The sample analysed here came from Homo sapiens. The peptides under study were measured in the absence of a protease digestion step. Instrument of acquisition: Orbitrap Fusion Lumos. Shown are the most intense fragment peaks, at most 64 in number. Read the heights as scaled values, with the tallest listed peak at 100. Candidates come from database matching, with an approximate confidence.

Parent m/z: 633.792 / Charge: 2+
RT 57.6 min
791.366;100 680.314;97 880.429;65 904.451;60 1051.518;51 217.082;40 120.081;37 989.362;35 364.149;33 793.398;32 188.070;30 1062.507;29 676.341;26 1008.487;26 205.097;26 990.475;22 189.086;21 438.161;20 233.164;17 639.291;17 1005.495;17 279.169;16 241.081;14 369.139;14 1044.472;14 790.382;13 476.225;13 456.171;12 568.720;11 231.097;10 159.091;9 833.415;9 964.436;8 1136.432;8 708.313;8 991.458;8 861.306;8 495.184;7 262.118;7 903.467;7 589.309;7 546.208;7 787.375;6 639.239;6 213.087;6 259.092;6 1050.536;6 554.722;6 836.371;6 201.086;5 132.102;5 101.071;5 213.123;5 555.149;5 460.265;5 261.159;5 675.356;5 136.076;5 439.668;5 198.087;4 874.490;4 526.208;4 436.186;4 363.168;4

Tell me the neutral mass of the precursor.
Using (m/z − 1.00728) × 2, the mass is 1265.569 Da.

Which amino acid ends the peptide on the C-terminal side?
W (tryptophan).

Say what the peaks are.
101.071: imm Q | 120.081: imm F | 159.091: imm W | 205.097: y1 | 231.097: a2 | 241.081: b2-H2O | 259.092: b2 | 369.139: b3-H2O | 456.171: b4-H2O | 476.225: GRFD internal | 680.314: y5 | 793.398: y6 | 880.429: y7 | 990.475: y8-H2O | 991.458: y8-NH3 | 1008.487: y8 | 1044.472: b9-H2O

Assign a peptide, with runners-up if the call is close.
EEQSIGRFDW
How sure: 98%

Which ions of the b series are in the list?
b2.

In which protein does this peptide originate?
Protocadherin-9 (PCDH9, Q9HC56), residues 911 to 920.